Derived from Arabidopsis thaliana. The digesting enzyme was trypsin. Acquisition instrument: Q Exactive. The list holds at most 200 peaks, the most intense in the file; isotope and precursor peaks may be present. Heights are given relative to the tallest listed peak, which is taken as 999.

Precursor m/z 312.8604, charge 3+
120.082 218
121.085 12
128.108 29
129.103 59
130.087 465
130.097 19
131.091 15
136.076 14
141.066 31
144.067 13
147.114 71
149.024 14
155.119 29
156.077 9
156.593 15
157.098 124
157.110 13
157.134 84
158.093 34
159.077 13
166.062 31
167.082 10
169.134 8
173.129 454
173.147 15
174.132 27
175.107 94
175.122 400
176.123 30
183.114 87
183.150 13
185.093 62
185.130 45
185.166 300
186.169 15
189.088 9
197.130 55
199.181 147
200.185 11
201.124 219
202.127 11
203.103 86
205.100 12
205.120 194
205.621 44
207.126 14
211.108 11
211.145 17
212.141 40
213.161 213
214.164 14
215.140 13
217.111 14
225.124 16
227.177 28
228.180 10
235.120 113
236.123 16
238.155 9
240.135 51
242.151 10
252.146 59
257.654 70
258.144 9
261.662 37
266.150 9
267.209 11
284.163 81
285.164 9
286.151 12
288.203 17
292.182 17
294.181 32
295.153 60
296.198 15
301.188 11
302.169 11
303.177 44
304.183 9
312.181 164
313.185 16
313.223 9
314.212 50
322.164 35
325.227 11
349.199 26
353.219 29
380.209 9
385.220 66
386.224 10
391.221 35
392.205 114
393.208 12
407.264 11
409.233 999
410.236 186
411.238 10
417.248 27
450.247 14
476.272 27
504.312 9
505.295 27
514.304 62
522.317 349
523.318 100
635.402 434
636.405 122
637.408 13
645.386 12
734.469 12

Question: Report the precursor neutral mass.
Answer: A neutral mass of 935.559 Da follows from (m/z − 1.00728) × 3.

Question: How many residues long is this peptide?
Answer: A total of 8 residues.

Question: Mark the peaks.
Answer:
175.122  y1 +R
156.593  y2++ +H
409.233  y3 +P
205.120  y3++
522.317  y4 +L
261.662  y4++
635.402  y5 +L
734.469  y6 +V
203.103  b2 +TT
302.169  b3 +V
157.110  y1-H2O
158.093  y1-NH3
295.153  y2-NH3
391.221  y3-H2O
392.205  y3-NH3
505.295  y4-NH3
185.093  b2-H2O
284.163  b3-H2O
175.107  a2
173.129  internal TV-CO
183.114  internal TV-H2O
183.150  internal LP-CO
185.166  internal VL-CO
199.181  internal LL-CO
201.124  internal TV
207.126  internal PH-CO
211.145  internal LP
213.161  internal VL
227.177  internal LL
235.120  internal PH
174.132  internal TV-CO isotope
176.123  y1 isotope
186.169  internal VL-CO isotope
200.185  internal LL-CO isotope
202.127  internal TV isotope
205.621  y3++ isotope
214.164  internal VL isotope
228.180  internal LL isotope
236.123  internal PH isotope
285.164  b3-H2O isotope
393.208  y3-NH3 isotope
410.236  y3 isotope
411.238  y3 2nd isotope
523.318  y4 isotope
636.405  y5 isotope
637.408  y5 2nd isotope

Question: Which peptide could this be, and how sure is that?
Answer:
1. TTVLLPHR (prob. 0.99)

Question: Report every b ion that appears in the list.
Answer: b2 and b3.

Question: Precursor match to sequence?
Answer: Calculated m/z: 312.8590; error: +4.4 ppm.

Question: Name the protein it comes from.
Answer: Prolyl endopeptidase (C24_LOCUS4033, A0A5S9WNP3), residues 411 to 418 (not unique: other genes encoding it, 4).